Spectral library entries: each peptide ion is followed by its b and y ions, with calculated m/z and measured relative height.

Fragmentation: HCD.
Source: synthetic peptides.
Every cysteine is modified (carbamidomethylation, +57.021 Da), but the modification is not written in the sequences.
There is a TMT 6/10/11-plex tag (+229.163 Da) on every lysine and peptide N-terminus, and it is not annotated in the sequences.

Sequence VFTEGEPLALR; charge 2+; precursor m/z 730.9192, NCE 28
175.119 56 y1+
288.203 5 y2+
329.239 100 b1+
359.240 5 y3+
476.307 30 b2+
569.377 94 y5+
577.355 13 b3+
698.420 3 y6+
706.397 28 b4+
755.441 31 y7+
884.484 7 y8+
892.461 60 b6+
985.531 13 y9+
1102.598 8 b8+
1132.600 39 y10+
1173.635 9 b9+
1286.719 9 b10+

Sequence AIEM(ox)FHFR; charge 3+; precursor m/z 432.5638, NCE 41
175.119 50 y1+
230.127 31 y3++
301.207 100 b1+
303.661 3 y4++
322.187 61 y2+
414.291 83 b2+
459.246 49 y3+
543.334 82 b3+
606.315 18 y4+
690.369 7 b4+

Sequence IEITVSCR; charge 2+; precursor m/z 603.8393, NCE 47
175.119 77 y1+
335.150 13 y2+
343.254 38 b1+
422.182 15 y3+
472.297 100 b2+
521.250 10 y4+
585.381 43 b3+
622.298 11 y5+
686.429 36 b4+
735.382 17 y6+
785.497 4 b5+
864.424 11 y7+
872.529 2 b6+

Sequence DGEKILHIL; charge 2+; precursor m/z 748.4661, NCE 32
245.186 1 y2+
345.197 44 b1+
382.245 7 y3+
444.763 1 b4++
495.329 2 y4+
501.305 7 b5++
531.261 2 b3+
557.847 18 b6++
576.371 3 y8++
626.377 100 b7++
682.919 58 b8++
888.519 2 b4+
965.671 2 y6+
1001.603 5 b5+
1114.687 9 b6+
1151.735 21 y8+

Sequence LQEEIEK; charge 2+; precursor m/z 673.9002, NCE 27
343.254 64 b1+
376.276 100 y1+
471.313 38 b2+
505.318 39 y2+
600.355 32 b3+
618.402 35 y3+
729.398 77 b4+
747.445 41 y4+
842.482 27 b5+
876.488 35 y5+
971.525 32 b6+
1004.546 58 y6+

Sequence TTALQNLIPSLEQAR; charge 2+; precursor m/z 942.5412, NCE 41
175.119 55 y1+
246.156 11 y2+
331.218 44 b1+
374.215 39 y3+
432.266 61 b2+
503.303 100 b3+
616.387 57 b4+
703.373 6 y6+
744.445 48 b5+
800.426 81 y7+
858.488 76 b6+
913.510 20 y8+
971.572 36 b7+
1026.594 15 y9+
1084.656 12 b8+
1140.637 19 y10+
1268.696 14 y11+
1381.780 10 y12+
1452.817 8 y13+
1553.865 7 y14+
1709.964 3 b14+

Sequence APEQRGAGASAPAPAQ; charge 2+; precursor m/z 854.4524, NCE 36
147.076 46 y1+
218.114 31 y2+
301.207 44 b1+
315.166 100 y3+
386.203 7 y4+
398.260 1 b2+
483.256 15 y5+
498.775 1 b8++
527.303 8 b3+
534.293 2 b9++
554.293 2 y6+
577.809 12 b10++
613.328 25 b11++
655.361 2 b4+
661.854 21 b12++
697.373 34 b13++
745.899 6 b14++
781.418 12 b15++
811.462 2 b5+
897.442 1 y11+
1067.579 1 b9+
1154.612 4 b10+
1181.602 4 y13+
1225.649 10 b11+
1322.701 1 b12+
1393.739 12 b13+
1407.698 13 y15+

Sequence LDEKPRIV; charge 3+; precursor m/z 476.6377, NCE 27
421.295 20 y5++
458.281 50 b2+
472.794 50 b4++
485.816 100 y6++

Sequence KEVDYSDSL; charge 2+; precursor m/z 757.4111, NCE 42
132.102 6 y1+
219.134 8 y2+
465.787 100 b4++
547.318 7 b5++
587.428 4 b1+
590.834 6 b6++
648.348 28 b7++
691.864 2 b8++
716.471 5 b2+
815.539 2 b3+
930.566 8 b4+
1295.688 1 b7+

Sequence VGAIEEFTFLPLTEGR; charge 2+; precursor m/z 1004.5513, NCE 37
175.119 31 y1+
232.140 69 y2+
329.239 64 b1+
361.183 10 y3+
386.260 58 b2+
457.297 100 b3+
462.231 14 y4+
570.381 48 b4+
575.315 4 y5+
655.343 26 y11++
672.367 62 y6+
699.424 49 b5+
785.452 17 y7+
828.466 57 b6+
932.520 15 y8+
975.535 27 b7+
1033.568 18 y9+
1076.583 30 b8+
1180.636 28 y10+
1223.651 19 b9+
1309.679 23 y11+
1336.735 16 b10+
1438.721 23 y12+
1551.805 14 y13+
1622.842 7 y14+
1679.864 34 y15+
1833.984 6 b15+

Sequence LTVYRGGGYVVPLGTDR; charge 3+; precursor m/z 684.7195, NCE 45
175.119 100 y1+
290.146 6 y2+
329.680 3 y6++
343.254 23 b1+
391.194 3 y3+
431.771 4 b5++
444.302 36 b2+
448.215 18 y4+
517.303 11 b8++
543.370 35 b3+
561.299 15 y5+
598.835 37 b9++
648.369 28 b10++
658.352 59 y6+
673.862 1 y13++
697.903 9 b11++
706.434 17 b4+
746.430 2 b12++
755.394 2 y14++
757.420 13 y7+
804.928 1 y15++
855.452 3 y16++
856.489 9 y8+
862.535 1 b5+
939.520 3 b16++
1019.552 4 y9+
1033.599 3 b8+
1076.573 3 y10+
1133.595 6 y11+
1190.616 20 y12+
1196.662 9 b9+
1295.731 5 b10+
1394.799 2 b11+

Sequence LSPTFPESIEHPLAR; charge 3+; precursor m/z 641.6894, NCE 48
175.119 34 y1+
228.650 1 y4++
246.156 8 y2+
297.180 2 y5++
343.254 59 b1+
359.240 5 y3+
430.286 100 b2+
456.293 50 y4+
527.339 4 b3+
593.352 25 y5+
628.387 40 b4+
722.394 8 y6+
775.455 14 b5+
835.478 3 y7+
922.510 7 y8+
1001.551 1 b7+
1051.553 3 y9+
1148.606 5 y10+

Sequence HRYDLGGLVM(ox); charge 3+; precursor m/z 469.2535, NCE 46
166.053 100 y1+
262.169 8 b2++
265.122 7 y2+
343.700 2 b3++
367.229 18 b1+
378.206 1 y3+
401.214 88 b4++
457.756 8 b5++
486.267 33 b6++
514.777 25 b7++
523.330 7 b2+
571.319 2 b8++
801.421 26 b4+
914.505 3 b5+
971.526 10 b6+
1028.547 22 b7+

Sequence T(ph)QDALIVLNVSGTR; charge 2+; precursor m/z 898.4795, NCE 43
175.119 100 y1+
276.167 12 y2+
333.188 24 y3+
411.184 28 b1+
420.220 27 y4+
519.289 28 y5+
539.243 6 b2+
633.331 29 y6+
654.270 17 b3+
725.307 15 b4+
746.416 38 y7+
838.391 27 b5+
845.484 44 y8+
951.475 16 b6+
958.568 39 y9+
1071.652 24 y10+
1142.689 91 y11+
1257.716 21 y12+
1385.775 14 y13+